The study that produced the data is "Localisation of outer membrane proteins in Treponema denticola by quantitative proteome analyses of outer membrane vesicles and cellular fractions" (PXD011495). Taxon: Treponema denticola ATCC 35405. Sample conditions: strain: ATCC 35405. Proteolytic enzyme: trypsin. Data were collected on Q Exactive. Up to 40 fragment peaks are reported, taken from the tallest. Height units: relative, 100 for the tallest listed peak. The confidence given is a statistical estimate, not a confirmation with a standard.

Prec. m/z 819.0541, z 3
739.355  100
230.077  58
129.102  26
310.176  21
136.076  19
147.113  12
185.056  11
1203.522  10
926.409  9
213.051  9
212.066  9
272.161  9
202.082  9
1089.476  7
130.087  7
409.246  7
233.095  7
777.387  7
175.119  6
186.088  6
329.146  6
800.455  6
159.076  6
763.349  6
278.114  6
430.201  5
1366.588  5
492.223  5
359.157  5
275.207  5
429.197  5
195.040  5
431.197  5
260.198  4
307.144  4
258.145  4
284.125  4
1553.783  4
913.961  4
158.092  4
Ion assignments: 147.11 = y1, 310.18 = y2, 409.25 = y3, 1553.78 = y13, 777.39 = y13^2+, 913.96 = y16^2+, 230.08 = b2, 329.15 = b3, 129.10 = y1-H2O, 130.09 = y1-NH3, 212.07 = b2-H2O, 213.05 = b2-NH3, 202.08 = a2, 429.20 = int(VGEE[Methyl]), 136.08 = imm Y
Best match: DNVNADSSVGEE[Methyl]DKKTDEVVYK
Reliability: long shot, 10%
Could also be: DNVNADSSVGE[Methyl]EDKKTDEVVYK (long shot, 10%); DNVNADSSVGEEDKKTDE[Methyl]VVYK (long shot, 10%); anything else (likely, 70%)
Same sequence; the site is what is uncertain.
Observed mass: 2454.140 Da